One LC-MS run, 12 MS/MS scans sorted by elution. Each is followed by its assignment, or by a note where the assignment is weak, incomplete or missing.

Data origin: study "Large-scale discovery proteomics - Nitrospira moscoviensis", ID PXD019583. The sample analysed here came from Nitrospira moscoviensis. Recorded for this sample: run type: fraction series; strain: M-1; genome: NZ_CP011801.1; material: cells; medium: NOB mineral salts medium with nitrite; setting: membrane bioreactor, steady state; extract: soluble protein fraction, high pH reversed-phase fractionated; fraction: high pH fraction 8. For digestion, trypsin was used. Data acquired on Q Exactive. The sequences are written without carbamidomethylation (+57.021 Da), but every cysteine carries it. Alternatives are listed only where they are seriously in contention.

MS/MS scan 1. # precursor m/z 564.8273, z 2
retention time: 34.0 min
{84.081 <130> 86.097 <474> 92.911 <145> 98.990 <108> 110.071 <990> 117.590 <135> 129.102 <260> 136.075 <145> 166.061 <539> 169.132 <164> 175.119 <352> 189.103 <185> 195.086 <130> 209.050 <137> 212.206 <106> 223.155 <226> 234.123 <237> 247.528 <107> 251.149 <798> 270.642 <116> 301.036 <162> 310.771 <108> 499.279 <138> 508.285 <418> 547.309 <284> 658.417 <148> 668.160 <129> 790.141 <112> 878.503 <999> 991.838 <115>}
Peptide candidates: {"LHGYTVLVAR": "90%"}
Mods: none
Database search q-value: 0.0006
Fragment assignments:
878.503 → y8
110.071 → H immonium
251.149 → b2
86.097 → L/I immonium
508.285 → y9^2+
175.119 → y1
223.155 → a2
658.417 → y6
136.075 → Y immonium
499.279 → y9-H2O^2+
195.086 → int. HG

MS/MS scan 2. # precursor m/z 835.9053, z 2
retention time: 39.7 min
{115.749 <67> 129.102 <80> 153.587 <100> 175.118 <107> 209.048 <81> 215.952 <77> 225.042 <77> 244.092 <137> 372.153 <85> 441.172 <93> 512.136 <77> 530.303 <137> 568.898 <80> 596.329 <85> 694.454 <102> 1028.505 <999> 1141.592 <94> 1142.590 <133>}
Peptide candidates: {"DQQSALPQSADNQLR": "90%"}
Mods: none
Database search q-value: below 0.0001
Fragment assignments:
1028.505 → y9
244.092 → b2
530.303 → y4
1142.590 → y10 13C
175.118 → y1
1141.592 → y10
441.172 → b4-H2O
372.153 → b3

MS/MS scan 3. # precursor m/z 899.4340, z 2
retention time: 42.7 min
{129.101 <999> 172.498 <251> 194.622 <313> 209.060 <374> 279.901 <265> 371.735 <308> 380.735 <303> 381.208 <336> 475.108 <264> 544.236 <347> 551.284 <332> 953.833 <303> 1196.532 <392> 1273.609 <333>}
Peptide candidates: {"KLAGMTGTADTEAGEFAK": "60%"}
Fragment assignments:
129.101 → y1-H2O
1196.532 → y12
551.284 → y5

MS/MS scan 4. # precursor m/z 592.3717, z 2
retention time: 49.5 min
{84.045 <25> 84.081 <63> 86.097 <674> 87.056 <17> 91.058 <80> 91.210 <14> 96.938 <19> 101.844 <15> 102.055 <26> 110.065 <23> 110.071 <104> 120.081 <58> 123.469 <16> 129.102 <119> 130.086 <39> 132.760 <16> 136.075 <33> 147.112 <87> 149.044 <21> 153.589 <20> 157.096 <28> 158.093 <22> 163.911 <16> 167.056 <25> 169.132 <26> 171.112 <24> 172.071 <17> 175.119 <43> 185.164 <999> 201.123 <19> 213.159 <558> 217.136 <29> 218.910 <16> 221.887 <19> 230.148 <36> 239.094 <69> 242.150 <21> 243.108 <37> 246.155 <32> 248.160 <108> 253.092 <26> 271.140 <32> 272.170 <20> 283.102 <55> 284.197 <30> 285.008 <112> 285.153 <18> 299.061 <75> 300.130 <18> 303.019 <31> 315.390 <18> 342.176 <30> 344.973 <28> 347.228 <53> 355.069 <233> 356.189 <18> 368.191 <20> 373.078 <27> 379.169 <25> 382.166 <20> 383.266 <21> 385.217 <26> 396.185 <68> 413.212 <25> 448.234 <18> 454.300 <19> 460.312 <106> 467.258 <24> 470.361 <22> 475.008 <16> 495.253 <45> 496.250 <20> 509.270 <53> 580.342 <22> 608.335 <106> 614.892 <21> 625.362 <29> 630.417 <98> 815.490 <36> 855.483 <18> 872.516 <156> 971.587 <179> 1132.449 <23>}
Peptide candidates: {"VIVGNAGILVTK": "99%"}
Mods: none
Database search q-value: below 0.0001
Fragment assignments:
185.164 → a2
86.097 → L/I immonium
213.159 → b2
971.587 → y10
872.516 → y9
129.102 → y1-H2O
248.160 → y2
460.312 → y4
630.417 → y6
147.112 → y1
84.081 → K-NH3 immonium
347.228 → y3
130.086 → y1-NH3
243.108 → int. GNA
230.148 → y2-H2O
815.490 → y8
271.140 → int. VGN
284.197 → int. GIL
342.176 → int. VGNA
157.096 → int. VG
171.112 → int. GI
242.150 → int. AGI
383.266 → int. GILV
201.123 → int. VT
300.130 → int. GNAG
356.189 → int. NAGI
172.071 → int. GN
87.056 → N immonium

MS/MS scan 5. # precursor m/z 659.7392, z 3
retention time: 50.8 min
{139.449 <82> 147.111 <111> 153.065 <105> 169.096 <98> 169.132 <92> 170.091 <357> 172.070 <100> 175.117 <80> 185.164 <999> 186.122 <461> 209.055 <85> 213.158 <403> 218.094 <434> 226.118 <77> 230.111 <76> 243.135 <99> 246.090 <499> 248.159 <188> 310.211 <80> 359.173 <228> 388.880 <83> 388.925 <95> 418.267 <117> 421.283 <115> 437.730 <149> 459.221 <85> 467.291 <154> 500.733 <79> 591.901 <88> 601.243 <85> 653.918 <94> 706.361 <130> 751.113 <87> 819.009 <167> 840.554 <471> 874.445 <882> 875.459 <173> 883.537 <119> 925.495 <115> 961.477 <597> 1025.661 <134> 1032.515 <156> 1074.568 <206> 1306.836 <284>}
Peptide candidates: {"VLESGGKPALGKPVLLGITK": "90%"}
Mods: none
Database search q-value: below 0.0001
Fragment assignments:
185.164 → a2
840.554 → y8
213.158 → b2
1306.836 → y13
248.159 → y2
467.291 → int. PALGK
1025.661 → y10
418.267 → y4
147.111 → y1
653.918 → y13^2+
310.211 → int. PVL

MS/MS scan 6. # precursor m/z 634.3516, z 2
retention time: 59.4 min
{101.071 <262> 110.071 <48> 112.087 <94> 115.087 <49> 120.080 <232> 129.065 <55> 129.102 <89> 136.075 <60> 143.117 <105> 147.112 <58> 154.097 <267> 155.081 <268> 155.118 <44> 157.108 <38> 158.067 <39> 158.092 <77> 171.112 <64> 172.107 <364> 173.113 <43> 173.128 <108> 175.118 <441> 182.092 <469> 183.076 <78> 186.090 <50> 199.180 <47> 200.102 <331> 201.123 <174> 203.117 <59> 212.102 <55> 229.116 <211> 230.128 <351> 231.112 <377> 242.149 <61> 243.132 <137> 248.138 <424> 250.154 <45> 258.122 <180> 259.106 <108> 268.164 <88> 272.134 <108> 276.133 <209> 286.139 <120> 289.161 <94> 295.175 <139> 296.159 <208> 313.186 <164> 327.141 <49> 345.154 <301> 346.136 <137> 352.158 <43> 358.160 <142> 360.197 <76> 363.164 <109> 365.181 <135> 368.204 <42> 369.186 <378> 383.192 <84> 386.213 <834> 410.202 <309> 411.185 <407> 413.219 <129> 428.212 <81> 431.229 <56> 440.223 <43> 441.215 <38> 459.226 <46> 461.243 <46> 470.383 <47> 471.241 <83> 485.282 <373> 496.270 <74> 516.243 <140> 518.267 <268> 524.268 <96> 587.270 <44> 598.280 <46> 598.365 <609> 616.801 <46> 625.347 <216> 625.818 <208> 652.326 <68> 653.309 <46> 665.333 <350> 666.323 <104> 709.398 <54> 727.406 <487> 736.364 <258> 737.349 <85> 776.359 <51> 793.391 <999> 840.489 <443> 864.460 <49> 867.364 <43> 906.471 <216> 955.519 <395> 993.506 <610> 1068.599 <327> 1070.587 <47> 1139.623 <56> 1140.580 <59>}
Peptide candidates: {"QALDLEIVPNR": "99%"}
Mods: none
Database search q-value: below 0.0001
Fragment assignments:
386.213 → y3
598.365 → y5
727.406 → y6
182.092 → b2-H2O
840.489 → y7
175.118 → y1
411.185 → b4-NH3
955.519 → y8
369.186 → y3-NH3
485.282 → y4
172.107 → a2
200.102 → b2
1068.599 → y9
410.202 → b4-H2O
101.071 → a1
625.347 → precursor-H2O^2+
229.116 → int. LD
296.159 → b3-NH3
201.123 → int. LD-CO
313.186 → b3
358.160 → int. DLE
295.175 → b3-H2O
243.132 → int. LE
272.134 → y2-NH3
524.268 → b5-NH3
289.161 → y2
112.087 → R-NH3 immonium
471.241 → int. LDLE
428.212 → b4
183.076 → b2-NH3
158.092 → y1-NH3
652.326 → b6-H2O
212.102 → int. PN
709.398 → y6-H2O
653.309 → b6-NH3
173.113 → a2 13C
368.204 → y3-H2O
157.108 → y1-H2O
Another precursor seems to contribute: QFSIGAFGTAGGR [z=2] - b2 276.133, y4 360.197, b3 363.164, y5 461.243, y6 518.267, y7 665.333, y9 793.391, y10 906.471, y11 993.506, y12 1140.580

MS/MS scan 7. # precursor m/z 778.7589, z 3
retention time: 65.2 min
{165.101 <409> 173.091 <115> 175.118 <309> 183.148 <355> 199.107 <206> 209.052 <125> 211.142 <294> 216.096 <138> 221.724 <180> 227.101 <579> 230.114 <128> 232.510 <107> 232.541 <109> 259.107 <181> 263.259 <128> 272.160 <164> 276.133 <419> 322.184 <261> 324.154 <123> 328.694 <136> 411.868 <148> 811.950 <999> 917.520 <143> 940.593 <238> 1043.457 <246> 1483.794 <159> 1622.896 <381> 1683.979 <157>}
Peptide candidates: {"FQPEPIPLDEVEPAKEIVKR": "60%"}
Fragment assignments:
811.950 → y14^2+
276.133 → b2
1622.896 → y14
175.118 → y1
940.593 → y8
259.107 → b2-NH3
324.154 → int. PEP

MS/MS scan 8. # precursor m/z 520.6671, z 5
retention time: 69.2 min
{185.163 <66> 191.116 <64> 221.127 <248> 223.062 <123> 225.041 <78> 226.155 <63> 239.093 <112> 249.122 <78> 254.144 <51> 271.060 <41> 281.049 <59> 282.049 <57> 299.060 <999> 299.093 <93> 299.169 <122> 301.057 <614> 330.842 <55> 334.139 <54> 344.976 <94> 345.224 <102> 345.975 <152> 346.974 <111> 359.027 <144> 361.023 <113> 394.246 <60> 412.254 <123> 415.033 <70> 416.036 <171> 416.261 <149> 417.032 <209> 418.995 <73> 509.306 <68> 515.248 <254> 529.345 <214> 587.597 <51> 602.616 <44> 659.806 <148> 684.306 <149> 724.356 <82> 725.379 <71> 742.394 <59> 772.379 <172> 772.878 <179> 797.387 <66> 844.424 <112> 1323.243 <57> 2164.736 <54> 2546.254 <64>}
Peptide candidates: {"QGILPLTFADPKDYDKIEQHDR": "90%"}
Mods: none
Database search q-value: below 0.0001
Fragment assignments:
515.248 → y12^3+
772.878 → y12^2+ 13C
772.379 → y12^2+
684.306 → y5
659.806 → y10^2+
412.254 → b4
299.169 → b3
509.306 → b5
797.387 → y6
394.246 → b4-H2O
334.139 → y5-NH3^2+

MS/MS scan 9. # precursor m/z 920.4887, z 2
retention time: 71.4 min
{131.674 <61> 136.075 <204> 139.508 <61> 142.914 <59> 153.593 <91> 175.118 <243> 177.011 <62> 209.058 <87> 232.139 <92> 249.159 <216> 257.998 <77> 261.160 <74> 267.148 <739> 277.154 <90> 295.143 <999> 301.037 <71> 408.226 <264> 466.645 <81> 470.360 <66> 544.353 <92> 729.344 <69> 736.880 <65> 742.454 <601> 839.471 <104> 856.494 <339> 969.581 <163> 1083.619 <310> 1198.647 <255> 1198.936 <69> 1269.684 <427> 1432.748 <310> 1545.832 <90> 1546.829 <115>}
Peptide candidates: {"FFLYADNLNPTQLKR": "99%"}
Mods: none
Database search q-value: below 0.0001
Fragment assignments:
295.143 → b2
267.148 → a2
742.454 → y6
1269.684 → y11
856.494 → y7
1432.748 → y12
1083.619 → y9
408.226 → b3
1198.647 → y10
175.118 → y1
249.159 → int. LY-CO
136.075 → Y immonium
969.581 → y8
1546.829 → y13 13C
839.471 → y7-NH3
544.353 → y4
1545.832 → y13
277.154 → int. LY
261.160 → int. FL

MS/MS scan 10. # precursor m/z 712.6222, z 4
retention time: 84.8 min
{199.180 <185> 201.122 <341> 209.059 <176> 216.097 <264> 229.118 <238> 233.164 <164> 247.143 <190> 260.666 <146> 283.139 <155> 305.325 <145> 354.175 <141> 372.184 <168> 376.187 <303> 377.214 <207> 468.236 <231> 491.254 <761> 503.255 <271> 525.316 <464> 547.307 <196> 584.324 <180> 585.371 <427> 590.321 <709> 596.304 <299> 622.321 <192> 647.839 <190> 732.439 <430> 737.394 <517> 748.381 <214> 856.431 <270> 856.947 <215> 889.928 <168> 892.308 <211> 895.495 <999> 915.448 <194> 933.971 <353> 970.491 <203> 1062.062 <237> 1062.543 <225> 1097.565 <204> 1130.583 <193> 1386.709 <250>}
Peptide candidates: {"LDFLVHSVAFAPREELTGQFVNTTR": "90%"}
Mods: none
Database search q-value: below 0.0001
Fragment assignments:
491.254 → y4
590.321 → y5
737.394 → y6
201.122 → a2
376.187 → b3
503.255 → y9-H2O^2+
856.431 → b15^2+
229.118 → b2
1062.062 → y19^2+
377.214 → y3
1130.583 → y20^2+

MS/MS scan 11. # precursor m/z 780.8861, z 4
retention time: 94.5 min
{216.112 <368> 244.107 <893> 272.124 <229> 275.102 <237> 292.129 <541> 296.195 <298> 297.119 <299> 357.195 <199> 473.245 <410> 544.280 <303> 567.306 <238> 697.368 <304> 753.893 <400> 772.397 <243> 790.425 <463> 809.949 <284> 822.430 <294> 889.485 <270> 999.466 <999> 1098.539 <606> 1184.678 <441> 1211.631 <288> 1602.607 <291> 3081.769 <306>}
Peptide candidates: {"GWLMGQGHCVAAVDSLNLLVGNMTAAHAAR": "60%"}
Fragment assignments:
999.466 → y10
244.107 → b2
1098.539 → y11
216.112 → a2
697.368 → y7
1211.631 → y12
357.195 → b3

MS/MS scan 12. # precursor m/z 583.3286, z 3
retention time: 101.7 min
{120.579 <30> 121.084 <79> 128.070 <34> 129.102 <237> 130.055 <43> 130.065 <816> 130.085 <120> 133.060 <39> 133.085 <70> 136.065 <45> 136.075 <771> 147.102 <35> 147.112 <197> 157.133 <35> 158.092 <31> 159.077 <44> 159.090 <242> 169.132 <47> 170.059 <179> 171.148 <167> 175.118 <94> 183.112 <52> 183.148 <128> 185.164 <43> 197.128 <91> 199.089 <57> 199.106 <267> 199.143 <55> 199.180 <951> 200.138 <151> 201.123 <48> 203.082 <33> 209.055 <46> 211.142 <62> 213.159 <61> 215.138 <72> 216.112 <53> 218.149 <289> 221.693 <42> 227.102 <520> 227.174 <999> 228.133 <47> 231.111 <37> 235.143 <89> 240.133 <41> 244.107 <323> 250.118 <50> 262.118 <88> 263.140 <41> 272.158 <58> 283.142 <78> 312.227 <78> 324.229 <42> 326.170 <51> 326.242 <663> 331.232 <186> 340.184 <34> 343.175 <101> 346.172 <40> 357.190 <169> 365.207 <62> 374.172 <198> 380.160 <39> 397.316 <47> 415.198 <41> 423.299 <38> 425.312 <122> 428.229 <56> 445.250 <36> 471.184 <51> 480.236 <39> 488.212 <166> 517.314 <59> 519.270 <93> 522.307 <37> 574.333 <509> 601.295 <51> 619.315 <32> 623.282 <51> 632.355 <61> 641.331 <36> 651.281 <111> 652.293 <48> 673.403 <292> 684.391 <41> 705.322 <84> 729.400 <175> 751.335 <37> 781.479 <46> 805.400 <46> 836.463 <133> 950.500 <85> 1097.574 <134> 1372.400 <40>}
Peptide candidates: {"LIVVPEFNYVGWLAK": "99%"}
Mods: none
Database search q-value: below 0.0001
Fragment assignments:
227.174 → b2
199.180 → a2
136.075 → Y immonium
326.242 → b3
227.102 → int. PE
574.333 → y5
244.107 → int. GW
673.403 → y6
218.149 → y2
199.106 → int. PE-CO
159.090 → W immonium
129.102 → y1-H2O
374.172 → int. PEF
147.112 → y1
331.232 → y3
357.190 → int. GWL
171.148 → int. VV-CO
488.212 → int. PEFN
200.138 → y2-H2O
1097.574 → y9
836.463 → y7
425.312 → b4
130.085 → y1-NH3
343.175 → int. VGW
197.128 → int. VP
235.143 → int. YV-CO
262.118 → int. FN
950.500 → y8
312.227 → int. IVV
213.159 → int. IV
517.314 → y4
428.229 → int. GWLA
199.143 → int. VV
216.112 → int. GW-CO
326.170 → int. VPE
201.123 → y2-NH3
397.316 → a4
169.132 → int. VP-CO
185.164 → int. IV-CO
263.140 → int. YV